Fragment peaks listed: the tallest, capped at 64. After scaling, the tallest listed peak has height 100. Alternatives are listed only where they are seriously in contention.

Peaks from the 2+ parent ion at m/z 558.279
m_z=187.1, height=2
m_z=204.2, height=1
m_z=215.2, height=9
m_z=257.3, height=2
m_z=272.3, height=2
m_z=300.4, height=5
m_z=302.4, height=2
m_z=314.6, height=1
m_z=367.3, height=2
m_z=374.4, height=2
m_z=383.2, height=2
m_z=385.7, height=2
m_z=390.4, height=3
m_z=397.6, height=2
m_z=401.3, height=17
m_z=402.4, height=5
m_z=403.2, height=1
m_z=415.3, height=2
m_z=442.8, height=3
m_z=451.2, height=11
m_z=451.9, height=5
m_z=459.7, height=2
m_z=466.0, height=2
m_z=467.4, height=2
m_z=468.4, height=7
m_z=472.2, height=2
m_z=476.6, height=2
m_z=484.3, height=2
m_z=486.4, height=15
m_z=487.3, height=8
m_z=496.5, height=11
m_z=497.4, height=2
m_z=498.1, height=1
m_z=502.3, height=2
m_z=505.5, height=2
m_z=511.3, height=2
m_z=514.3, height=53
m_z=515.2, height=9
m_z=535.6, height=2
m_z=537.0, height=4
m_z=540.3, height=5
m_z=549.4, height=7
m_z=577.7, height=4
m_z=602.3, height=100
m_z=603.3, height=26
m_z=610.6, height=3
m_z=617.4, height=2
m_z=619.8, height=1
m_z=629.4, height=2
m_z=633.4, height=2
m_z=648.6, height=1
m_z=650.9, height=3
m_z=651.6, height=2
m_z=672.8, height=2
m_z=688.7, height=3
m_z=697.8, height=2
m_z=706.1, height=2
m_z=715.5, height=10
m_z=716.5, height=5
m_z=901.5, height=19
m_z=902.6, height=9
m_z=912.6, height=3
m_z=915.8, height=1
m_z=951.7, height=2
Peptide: VDWIPDWGK (confident)
PTMs: none
Cleavages seen: 6 of 8
Residues the ladder does not order: V1-D2, G8-K9
Explained peaks:
602.3 → y5
514.3 → b4
603.3 → y5 13C
901.5 → y7
401.3 → b3
486.4 → a4
451.2 → y7++
496.5 → b4-H2O
715.5 → y6
515.2 → b4 13C
215.2 → b2
902.6 → y7 13C
549.4 → precursor-H2O++
716.5 → y6 13C
402.4 → b3 13C
912.6 → b7
390.4 → y3
505.5 → y4
383.2 → b3-H2O
497.4 → b4-H2O 13C

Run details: Species in the dataset: Bathymodiolus thermophilus and Bathymodiolus azoricus. Experimental condition: material: gill tissue. The protease here was trypsin. Fragment tolerance: 0.5 m/z.